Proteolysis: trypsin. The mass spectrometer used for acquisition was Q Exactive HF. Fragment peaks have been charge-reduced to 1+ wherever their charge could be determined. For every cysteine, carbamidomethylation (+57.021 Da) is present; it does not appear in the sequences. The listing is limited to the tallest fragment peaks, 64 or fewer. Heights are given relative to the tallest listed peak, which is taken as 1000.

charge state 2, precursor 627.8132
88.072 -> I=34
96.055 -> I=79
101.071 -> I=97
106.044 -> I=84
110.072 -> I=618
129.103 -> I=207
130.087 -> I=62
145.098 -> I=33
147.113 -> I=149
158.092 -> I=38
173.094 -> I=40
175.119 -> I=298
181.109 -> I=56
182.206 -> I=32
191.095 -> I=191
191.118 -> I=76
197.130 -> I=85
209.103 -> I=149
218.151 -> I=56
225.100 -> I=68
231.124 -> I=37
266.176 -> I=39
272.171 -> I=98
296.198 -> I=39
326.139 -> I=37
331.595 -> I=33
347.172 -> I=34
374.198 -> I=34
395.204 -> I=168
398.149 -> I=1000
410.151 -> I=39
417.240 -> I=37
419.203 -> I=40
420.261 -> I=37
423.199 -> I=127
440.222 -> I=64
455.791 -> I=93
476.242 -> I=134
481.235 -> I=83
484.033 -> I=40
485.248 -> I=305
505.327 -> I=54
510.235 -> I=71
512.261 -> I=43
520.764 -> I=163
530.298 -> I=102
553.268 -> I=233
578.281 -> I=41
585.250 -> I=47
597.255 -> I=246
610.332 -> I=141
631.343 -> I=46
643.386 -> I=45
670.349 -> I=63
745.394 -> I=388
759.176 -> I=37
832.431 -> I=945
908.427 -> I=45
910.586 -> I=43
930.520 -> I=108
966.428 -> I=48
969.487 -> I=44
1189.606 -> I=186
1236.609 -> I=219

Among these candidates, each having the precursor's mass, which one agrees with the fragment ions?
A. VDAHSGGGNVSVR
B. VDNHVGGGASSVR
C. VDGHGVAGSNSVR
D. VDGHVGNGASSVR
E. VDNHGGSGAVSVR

Answer: A (VDAHSGGGNVSVR). For the b and y ions, the match counts are 10 for A, 3 for B, 4 for C, 4 for D and 3 for E.

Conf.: 0.99
What each peak is:
175.119,y1+
631.343,y6+
745.394,y8+
832.431,y9+
969.487,y10+
485.248,y10++
520.764,y11++
578.281,y12++
423.199,b4+
510.235,b5+
158.092,y1-NH3+
476.242,y10-H2O++
512.261,y11-NH3++
395.204,a4+
110.072,imm. H